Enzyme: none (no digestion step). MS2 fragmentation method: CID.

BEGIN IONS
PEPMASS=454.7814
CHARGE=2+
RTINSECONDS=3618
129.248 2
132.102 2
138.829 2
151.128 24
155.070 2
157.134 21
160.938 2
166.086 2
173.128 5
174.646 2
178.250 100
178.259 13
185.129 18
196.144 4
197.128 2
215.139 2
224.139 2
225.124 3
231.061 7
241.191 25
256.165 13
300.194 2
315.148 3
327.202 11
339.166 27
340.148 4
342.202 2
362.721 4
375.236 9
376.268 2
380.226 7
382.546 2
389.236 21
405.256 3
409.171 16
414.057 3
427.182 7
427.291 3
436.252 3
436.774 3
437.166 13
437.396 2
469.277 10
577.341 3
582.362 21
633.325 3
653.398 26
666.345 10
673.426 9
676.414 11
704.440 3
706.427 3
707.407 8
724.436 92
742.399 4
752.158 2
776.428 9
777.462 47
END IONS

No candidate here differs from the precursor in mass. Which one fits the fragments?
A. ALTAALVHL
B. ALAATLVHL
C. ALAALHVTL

Select C (ALAALHVTL).

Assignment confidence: 99%
Explained peaks: {"y1": 132.102, "a2": 157.134, "b2": 185.129, "y2-18": 215.139, "b3": 256.165, "b4": 327.202, "y7(2+)": 362.721, "b8-18(2+)": 380.226, "b8(2+)": 389.236, "y4": 469.277, "b6": 577.341, "y5": 582.362, "y6": 653.398, "b7": 676.414, "y7-18": 706.427, "y7": 724.436, "b8": 777.462}